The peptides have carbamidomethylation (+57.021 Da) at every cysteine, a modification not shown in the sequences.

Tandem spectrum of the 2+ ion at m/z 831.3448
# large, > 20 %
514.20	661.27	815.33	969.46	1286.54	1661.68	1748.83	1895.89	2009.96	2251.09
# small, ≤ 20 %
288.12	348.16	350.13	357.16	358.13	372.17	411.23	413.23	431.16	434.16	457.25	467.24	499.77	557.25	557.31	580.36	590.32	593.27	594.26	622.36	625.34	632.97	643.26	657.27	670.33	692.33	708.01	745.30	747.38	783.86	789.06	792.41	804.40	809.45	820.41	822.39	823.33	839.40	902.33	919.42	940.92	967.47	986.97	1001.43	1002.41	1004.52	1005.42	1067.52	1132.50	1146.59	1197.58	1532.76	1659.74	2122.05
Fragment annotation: 431.16 -> y4, 514.20 -> b4, 643.26 -> y11++, 657.27 -> y6, 661.27 -> b5, 745.30 -> b13-NH3++, 815.33 -> y8, 1001.43 -> y9, 1005.42 -> b8, 1661.68 -> parent
Candidates:
  DNFHFWASPEGSMH, probability 0.75

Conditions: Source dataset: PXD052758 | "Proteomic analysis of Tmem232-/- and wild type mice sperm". Sample origin: Mus musculus. Experimental condition: material: sperm from caudal epididymis; time: 8 weeks old; multiplexed genotypes: Tmem232 knockout and wild type. The peptides result from digestion with trypsin. MS instrument: timsTOF Pro. Note that fragments of known charge are reported as if singly charged.